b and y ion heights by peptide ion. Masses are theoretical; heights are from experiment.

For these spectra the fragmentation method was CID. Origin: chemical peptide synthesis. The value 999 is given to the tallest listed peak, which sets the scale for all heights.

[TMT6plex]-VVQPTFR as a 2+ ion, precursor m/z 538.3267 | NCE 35
175.119; 397 <y1>
322.187; 91 <y2>
329.239; 568 <b1>
374.211; 11 <y6 2+>
423.235; 34 <y3>
428.307; 443 <b2>
520.288; 500 <y4>
556.366; 999 <b3>
648.346; 136 <y5>
653.418; 34 <b4>
747.415; 942 <y6>
754.466; 431 <b5>
901.534; 624 <b6>

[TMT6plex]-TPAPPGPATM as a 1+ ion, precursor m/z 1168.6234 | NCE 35
499.308; 80 <b3>
573.270; 50 <y6>
596.361; 20 <b4>
670.323; 999 <y7>
741.360; 10 <y8>
750.435; 50 <b6>
838.413; 180 <y9>
918.525; 50 <b8>
1019.572; 100 <b9>

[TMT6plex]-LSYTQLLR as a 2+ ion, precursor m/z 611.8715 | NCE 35
175.119; 100 <y1>
288.203; 50 <y2>
315.700; 230 <y5 2+>
343.254; 350 <b1>
401.287; 60 <y3>
430.286; 200 <b2>
529.346; 50 <y4>
593.350; 260 <b3>
630.393; 130 <y5>
694.397; 160 <b4>
793.457; 200 <y6>
822.456; 829 <b5>
880.489; 999 <y7>
935.540; 859 <b6>
1048.624; 619 <b7>

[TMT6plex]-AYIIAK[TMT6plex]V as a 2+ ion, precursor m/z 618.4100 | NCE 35
301.207; 310 <b1>
386.778; 889 <y5 2+>
464.271; 509 <b2>
475.344; 240 <y2>
546.381; 480 <y3>
559.871; 999 <b6 2+>
577.355; 619 <b3>
659.465; 779 <y4>
690.439; 400 <b4>
761.476; 230 <b5>
772.549; 509 <y5>
935.613; 589 <y6>

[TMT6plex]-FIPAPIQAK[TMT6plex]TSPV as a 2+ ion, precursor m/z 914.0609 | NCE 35
377.239; 440 <b1>
490.323; 629 <b2>
585.358; 50 <y9 2+>
587.375; 170 <b3>
620.877; 10 <y10 2+>
658.413; 180 <b4>
669.403; 80 <y11 2+>
712.955; 140 <b9 2+>
725.945; 40 <y12 2+>
755.465; 40 <b5>
760.477; 60 <y5>
763.479; 240 <b10 2+>
806.995; 270 <b11 2+>
831.514; 70 <y6>
855.521; 120 <b12 2+>
868.549; 70 <b6>
959.572; 60 <y7>
996.608; 40 <b7>
1067.645; 20 <b8>
1072.656; 20 <y8>
1169.709; 290 <y9>
1240.746; 40 <y10>
1337.799; 999 <y11>
1450.883; 90 <y12>

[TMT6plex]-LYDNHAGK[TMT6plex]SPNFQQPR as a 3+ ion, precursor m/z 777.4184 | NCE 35
272.172; 64 <y2>
343.254; 145 <b1>
400.230; 32 <y3>
472.245; 48 <b6 2+>
487.246; 32 <y8 2+>
500.756; 32 <b7 2+>
506.318; 97 <b2>
528.289; 81 <y4>
621.345; 999 <b3>
665.875; 177 <y9 2+>
675.357; 97 <y5>
679.385; 387 <b8 2+>
694.386; 774 <y10 2+>
722.901; 193 <b9 2+>
729.904; 532 <y11 2+>
735.387; 387 <b4>
789.400; 64 <y6>
798.434; 210 <y12 2+>
828.449; 161 <b11 2+>
855.455; 967 <y13 2+>
872.446; 145 <b5>
886.453; 306 <y7>
901.983; 113 <b12 2+>
912.969; 226 <y14 2+>
943.484; 177 <b6>
966.012; 177 <b13 2+>
973.485; 258 <y8>
994.500; 419 <y15 2+>
1000.505; 129 <b7>
1030.042; 387 <b14 2+>
1078.568; 725 <b15 2+>
1330.743; 32 <y9>
1387.764; 81 <y10>
1458.802; 16 <y11>

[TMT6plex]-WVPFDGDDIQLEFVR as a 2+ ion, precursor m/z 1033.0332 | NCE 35
416.250; 300 <b1>
421.256; 40 <y3>
515.318; 460 <b2>
663.382; 30 <y5>
759.439; 50 <b4>
775.878; 10 <y13 2+>
791.441; 30 <y6>
825.412; 20 <y14 2+>
874.466; 569 <b5>
904.525; 280 <y7>
931.488; 20 <b6>
1046.514; 80 <b7>
1134.579; 10 <y9>
1161.541; 190 <b8>
1191.600; 779 <y10>
1274.625; 30 <b9>
1306.627; 80 <y11>
1402.684; 40 <b10>
1453.696; 30 <y12>
1515.768; 20 <b11>
1550.749; 999 <y13>
1644.811; 40 <b12>
1649.817; 120 <y14>
1890.948; 40 <b14>

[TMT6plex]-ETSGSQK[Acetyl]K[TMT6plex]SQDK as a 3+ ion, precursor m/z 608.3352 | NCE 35
262.140; 70 <y2>
359.213; 90 <b1>
390.198; 30 <y3>
417.748; 220 <y5 2+>
460.260; 110 <b2>
477.230; 240 <y4>
495.259; 340 <b7 2+>
502.801; 220 <y6 2+>
547.292; 140 <b3>
566.830; 100 <y7 2+>
604.314; 40 <b4>
638.857; 40 <y9 2+>
673.888; 879 <b8 2+>
682.373; 80 <y10 2+>
691.346; 170 <b5>
717.404; 260 <b9 2+>
732.896; 150 <y11 2+>
781.433; 500 <b10 2+>
819.405; 340 <b6>
834.488; 809 <y5>
838.946; 999 <b11 2+>
989.510; 480 <b7>
1004.594; 50 <y6>

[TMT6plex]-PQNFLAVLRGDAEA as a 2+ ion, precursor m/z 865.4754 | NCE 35
451.241; 30 <y9 2+>
455.282; 30 <b2>
569.324; 60 <b3>
618.284; 30 <y6>
634.887; 130 <b9 2+>
663.398; 40 <b10 2+>
702.367; 50 <y13 2+>
716.393; 130 <b4>
720.912; 909 <b11 2+>
731.368; 50 <y7>
756.430; 60 <b12 2+>
820.952; 999 <b13 2+>
829.477; 310 <b5>
830.437; 380 <y8>
900.514; 160 <b6>
901.474; 170 <y9>
999.582; 160 <b7>
1014.558; 70 <y10>
1112.667; 60 <b8>
1161.626; 60 <y11>
1275.669; 50 <y12>
1403.728; 20 <y13>

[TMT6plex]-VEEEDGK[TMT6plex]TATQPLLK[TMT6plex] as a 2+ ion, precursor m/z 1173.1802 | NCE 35
376.276; 190 <y1>
458.281; 90 <b2>
489.360; 170 <y2>
587.324; 100 <b3>
602.444; 30 <y3>
623.340; 10 <b7 2+>
673.864; 10 <b8 2+>
699.497; 809 <y4>
709.382; 20 <b9 2+>
716.366; 90 <b4>
729.476; 10 <y9 2+>
757.987; 989 <y10 2+>
759.906; 60 <b10 2+>
815.501; 110 <y11 2+>
823.935; 220 <b11 2+>
827.555; 80 <y5>
831.393; 999 <b5>
872.462; 60 <b12 2+>
880.022; 100 <y12 2+>
888.415; 30 <b6>
929.004; 430 <b13 2+>
944.543; 90 <y13 2+>
985.546; 140 <b14 2+>
999.640; 170 <y7>
1009.065; 70 <y14 2+>
1100.688; 200 <y8>
1245.673; 200 <b7>
1346.720; 80 <b8>
1417.757; 140 <b9>
1457.946; 30 <y9>
1514.967; 829 <y10>
1518.805; 130 <b10>
1629.994; 150 <y11>
1646.864; 509 <b11>
1743.917; 10 <b12>
1759.037; 50 <y12>
1857.001; 130 <b13>
1888.079; 30 <y13>
1970.085; 220 <b14>

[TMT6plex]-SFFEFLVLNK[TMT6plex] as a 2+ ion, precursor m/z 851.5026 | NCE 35
317.202; 150 <b1>
376.276; 350 <y1>
464.271; 220 <b2>
490.319; 549 <y2>
603.403; 999 <y3>
611.339; 370 <b3>
619.871; 10 <y8 2+>
702.471; 709 <y4>
740.382; 909 <b4>
815.555; 529 <y5>
887.450; 719 <b5>
962.624; 609 <y6>
1000.534; 969 <b6>
1091.666; 340 <y7>
1099.603; 929 <b7>
1212.687; 370 <b8>
1238.735; 280 <y8>
1326.729; 130 <b9>
1385.803; 170 <y9>

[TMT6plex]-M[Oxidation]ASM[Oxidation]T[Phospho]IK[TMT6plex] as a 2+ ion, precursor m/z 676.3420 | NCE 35
376.276; 569 <y1>
377.206; 150 <b1>
448.243; 60 <b2>
489.360; 999 <y2>
535.275; 40 <b3>
682.310; 20 <b4>
817.409; 10 <y4>
863.324; 60 <b5>
904.441; 50 <y5>
975.478; 120 <y6>
976.408; 90 <b6>

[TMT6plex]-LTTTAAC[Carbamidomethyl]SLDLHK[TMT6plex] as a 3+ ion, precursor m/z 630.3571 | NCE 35
257.171; 250 <y2 2+>
313.713; 260 <y3 2+>
343.254; 70 <b1>
371.226; 90 <y4 2+>
376.276; 749 <y1>
427.768; 60 <y5 2+>
444.302; 30 <b2>
471.285; 80 <y6 2+>
513.335; 999 <y2>
545.350; 50 <b3>
551.300; 70 <y7 2+>
586.818; 40 <y8 2+>
622.337; 30 <y9 2+>
626.419; 10 <y3>
646.397; 70 <b4>
672.861; 10 <y10 2+>
717.434; 290 <b5>
723.385; 30 <y11 2+>
741.446; 370 <y4>
757.398; 330 <b12 2+>
773.908; 100 <y12 2+>
788.472; 430 <b6>
854.530; 80 <y5>
941.562; 60 <y6>
948.502; 150 <b7>
1035.534; 80 <b8>
1101.592; 20 <y7>
1148.618; 30 <b9>
1172.630; 10 <y8>
1263.645; 210 <b10>
1376.729; 110 <b11>